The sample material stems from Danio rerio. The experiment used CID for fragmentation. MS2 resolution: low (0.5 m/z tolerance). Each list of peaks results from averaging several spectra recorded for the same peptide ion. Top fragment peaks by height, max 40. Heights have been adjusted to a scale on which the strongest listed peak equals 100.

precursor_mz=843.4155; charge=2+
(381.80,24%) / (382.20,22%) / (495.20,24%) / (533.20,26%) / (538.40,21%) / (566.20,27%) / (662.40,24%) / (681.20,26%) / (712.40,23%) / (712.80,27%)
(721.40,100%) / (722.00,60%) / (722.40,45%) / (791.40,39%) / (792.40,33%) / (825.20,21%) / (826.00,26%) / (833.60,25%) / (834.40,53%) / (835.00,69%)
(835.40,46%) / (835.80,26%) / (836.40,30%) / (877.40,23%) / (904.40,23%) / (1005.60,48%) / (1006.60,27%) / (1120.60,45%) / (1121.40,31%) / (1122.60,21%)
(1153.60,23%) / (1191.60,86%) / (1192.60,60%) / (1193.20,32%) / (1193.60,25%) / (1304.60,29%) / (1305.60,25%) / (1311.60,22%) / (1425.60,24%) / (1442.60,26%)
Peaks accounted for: 721.40 y13^2+ | 1191.60 y11 | 1192.60 y11 isotope | 834.40 parent-H2O^2+ | 1005.60 y9 | 1120.60 y10 | 791.40 y7 | 1121.40 y10 isotope | 1304.60 y12 | 566.20 b5 | 1006.60 y9 isotope | 1442.60 b13 | 681.20 b6 | 533.20 y5 | 1305.60 y12 isotope | 495.20 b4 | 662.40 y6 | 904.40 y8 | 1153.60 b10 | 712.40 y13-H2O^2+ | 877.40 b8-H2O | 1311.60 b12 | 382.20 b3 | 538.40 a5
Interpretation: LMHLADTIEEGTMPK, probability 99%
Modified residues: none
Elemental formula: C72H120N18O24S2
Explained intensity: 62%
Bonds covered: 11 of 14
Order taken from the database: L1-M2, G11-T12, P14-K15